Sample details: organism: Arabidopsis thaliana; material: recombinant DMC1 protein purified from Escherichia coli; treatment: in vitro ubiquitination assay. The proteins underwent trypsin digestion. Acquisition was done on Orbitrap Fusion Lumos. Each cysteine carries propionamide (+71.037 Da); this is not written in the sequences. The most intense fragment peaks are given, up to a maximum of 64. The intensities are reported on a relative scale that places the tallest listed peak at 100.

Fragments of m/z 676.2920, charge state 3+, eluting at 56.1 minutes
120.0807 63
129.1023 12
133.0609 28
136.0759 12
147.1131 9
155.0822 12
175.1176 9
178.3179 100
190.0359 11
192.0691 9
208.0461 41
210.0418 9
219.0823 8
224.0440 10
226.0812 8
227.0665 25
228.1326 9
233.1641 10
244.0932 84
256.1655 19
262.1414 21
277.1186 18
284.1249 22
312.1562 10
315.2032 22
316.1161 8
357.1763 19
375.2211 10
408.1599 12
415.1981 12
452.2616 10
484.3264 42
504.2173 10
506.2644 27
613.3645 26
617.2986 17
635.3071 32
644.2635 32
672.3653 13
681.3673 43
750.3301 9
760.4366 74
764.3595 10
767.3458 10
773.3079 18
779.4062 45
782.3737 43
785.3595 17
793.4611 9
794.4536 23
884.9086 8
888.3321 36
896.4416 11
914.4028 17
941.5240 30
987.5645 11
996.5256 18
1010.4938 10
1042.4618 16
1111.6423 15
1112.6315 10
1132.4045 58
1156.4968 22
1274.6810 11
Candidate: REENDEDEDLFEMIDK
Reliability: confident, 99%
Other contenders: -
Modified residues: none | Error: +3.4 ppm | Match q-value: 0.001 | Cleavage: one end was not made by the enzyme | Order not shown by the fragments: R1-E3, N4-D5
Identified fragments:
120.0807 63 imm F
129.1023 12 y1-H2O
133.0609 28 ?
136.0759 12 ?
147.1131 9 y1
155.0822 12 ?
175.1176 9 ?
178.3179 100 ?
190.0359 11 ?
192.0691 9 ?
208.0461 41 ?
210.0418 9 ?
219.0823 8 ?
224.0440 10 ?
226.0812 8 ?
227.0665 25 ?
228.1326 9 ?
233.1641 10 ?
244.0932 84 ?
256.1655 19 ?
262.1414 21 y2
277.1186 18 ?
284.1249 22 ?
312.1562 10 ?
315.2032 22 ?
316.1161 8 ?
357.1763 19 ?
375.2211 10 y3
408.1599 12 internal FEM
415.1981 12 b3
452.2616 10 ?
484.3264 42 ?
504.2173 10 ?
506.2644 27 y4
613.3645 26 ?
617.2986 17 y5-H2O
635.3071 32 y5
644.2635 32 b5
672.3653 13 ?
681.3673 43 ?
750.3301 9 ?
760.4366 74 ?
764.3595 10 y6-H2O
767.3458 10 ?
773.3079 18 b6
779.4062 45 ?
782.3737 43 y6
785.3595 17 ?
793.4611 9 ?
794.4536 23 ?
884.9086 8 ?
888.3321 36 b7
896.4416 11 ?
914.4028 17 ?
941.5240 30 ?
987.5645 11 ?
996.5256 18 ?
1010.4938 10 y8
1042.4618 16 ?
1111.6423 15 ?
1112.6315 10 ?
1132.4045 58 b9
1156.4968 22 ?
1274.6810 11 ?